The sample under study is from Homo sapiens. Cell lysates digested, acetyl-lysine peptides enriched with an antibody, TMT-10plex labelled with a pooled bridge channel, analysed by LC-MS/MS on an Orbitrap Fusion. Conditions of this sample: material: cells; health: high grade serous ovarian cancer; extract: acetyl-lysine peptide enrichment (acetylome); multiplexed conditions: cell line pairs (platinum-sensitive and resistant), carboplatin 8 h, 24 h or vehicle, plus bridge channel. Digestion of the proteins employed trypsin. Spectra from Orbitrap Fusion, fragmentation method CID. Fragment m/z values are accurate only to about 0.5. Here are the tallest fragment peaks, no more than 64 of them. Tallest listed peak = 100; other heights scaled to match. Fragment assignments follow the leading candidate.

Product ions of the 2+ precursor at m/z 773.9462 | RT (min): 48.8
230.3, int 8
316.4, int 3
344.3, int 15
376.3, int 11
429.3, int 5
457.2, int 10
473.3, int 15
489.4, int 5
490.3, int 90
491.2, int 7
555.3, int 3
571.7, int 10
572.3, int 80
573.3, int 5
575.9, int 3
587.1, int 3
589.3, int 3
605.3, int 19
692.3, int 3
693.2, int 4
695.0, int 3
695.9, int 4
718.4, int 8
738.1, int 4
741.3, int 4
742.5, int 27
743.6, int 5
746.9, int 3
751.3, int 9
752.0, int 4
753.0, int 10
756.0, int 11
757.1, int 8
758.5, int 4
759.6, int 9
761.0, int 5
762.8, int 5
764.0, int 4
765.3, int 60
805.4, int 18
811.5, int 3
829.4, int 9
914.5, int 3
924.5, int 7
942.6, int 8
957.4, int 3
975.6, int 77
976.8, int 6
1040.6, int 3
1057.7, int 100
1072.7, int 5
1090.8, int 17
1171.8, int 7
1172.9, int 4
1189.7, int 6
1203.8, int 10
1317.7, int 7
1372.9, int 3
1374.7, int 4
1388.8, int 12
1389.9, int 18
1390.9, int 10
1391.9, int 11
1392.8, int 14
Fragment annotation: y_1 376.3; y_2 490.3; y_3 605.3; y_4 718.4; y_5 805.4; y_6 975.6; y_7 1090.8; y_8 1203.8; b_1 344.3; b_2 457.2; b_3 572.3; b_4 742.5; b_5 829.4; b_6 942.6; b_7 1057.7; b_8 1171.8; y_2-NH3 473.3; y_6-H2O 957.4; y_7-H2O 1072.7; b_3-NH3 555.3; b_5-H2O 811.5; b_6-H2O 924.5; b_7-NH3 1040.6; a_1 316.4; a_2 429.3; a_6 914.5; precursor-H2O 2+ 765.3; y_2 isotope 491.2; b_3 isotope 573.3; b_4 isotope 743.6; b_8 isotope 1172.9
Interpretation: [TMT6plex]-NLDK[Acetyl]SIDNK[TMT6plex] [0.99]
PTMs: a TMT 6/10/11-plex tag on the N-terminus, acetylation on K4 and a TMT 6/10/11-plex tag on K9 | Molecular formula: C61[13C]8H117N15[15N]2O22 | Precursor error: +0.7 ppm | Matched intensity: 75% | Backbone bonds with an ion: 8 of 8 | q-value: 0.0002 | Precursor neutral mass: 1545.878 Da | Residues the ladder does not order: none